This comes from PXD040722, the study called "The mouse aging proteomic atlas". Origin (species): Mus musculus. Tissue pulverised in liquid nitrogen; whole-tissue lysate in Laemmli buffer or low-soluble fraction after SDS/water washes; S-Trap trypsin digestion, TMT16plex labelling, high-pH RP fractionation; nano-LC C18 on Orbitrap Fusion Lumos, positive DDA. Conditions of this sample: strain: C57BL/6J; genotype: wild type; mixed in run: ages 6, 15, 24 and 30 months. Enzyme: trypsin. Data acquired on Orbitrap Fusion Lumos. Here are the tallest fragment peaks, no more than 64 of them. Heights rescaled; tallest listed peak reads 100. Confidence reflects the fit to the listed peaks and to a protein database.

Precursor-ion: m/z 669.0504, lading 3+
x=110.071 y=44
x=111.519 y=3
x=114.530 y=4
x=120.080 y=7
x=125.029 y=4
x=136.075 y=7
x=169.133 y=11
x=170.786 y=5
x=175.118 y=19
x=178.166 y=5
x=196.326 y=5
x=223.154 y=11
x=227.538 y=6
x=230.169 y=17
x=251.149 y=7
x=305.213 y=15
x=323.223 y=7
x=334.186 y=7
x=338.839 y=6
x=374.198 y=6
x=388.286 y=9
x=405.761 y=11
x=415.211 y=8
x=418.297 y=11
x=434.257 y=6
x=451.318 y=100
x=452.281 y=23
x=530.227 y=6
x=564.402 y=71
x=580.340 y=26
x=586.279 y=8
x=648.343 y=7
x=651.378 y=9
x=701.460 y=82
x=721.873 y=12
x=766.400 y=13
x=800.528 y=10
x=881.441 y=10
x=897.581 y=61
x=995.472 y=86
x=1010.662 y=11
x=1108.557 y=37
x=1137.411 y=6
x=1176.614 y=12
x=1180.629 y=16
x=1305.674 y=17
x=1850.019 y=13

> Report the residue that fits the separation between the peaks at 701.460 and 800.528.
Peak-to-peak difference 99.068; matches valine (V), residue mass 99.068.

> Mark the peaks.
110.071 Imm-H | 120.080 Imm-F | 223.154 internal HL-CO | 251.149 internal HL | 305.213 cleaved tag | 334.186 internal PVH | 451.318 y_1 | 452.281 b_1 | 564.402 y_2 | 580.340 b_2 | 651.378 b_3 | 701.460 y_3 | 766.400 b_4 | 800.528 y_4 | 897.581 y_5 | 995.472 b_6 | 1010.662 y_6 | 1108.557 b_7

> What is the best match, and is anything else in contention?
(tmtpro)-FQADNDLPVHLK(tmtpro)
Probability: 99%

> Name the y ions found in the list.
y1, y2, y3, y4, y5 and y6.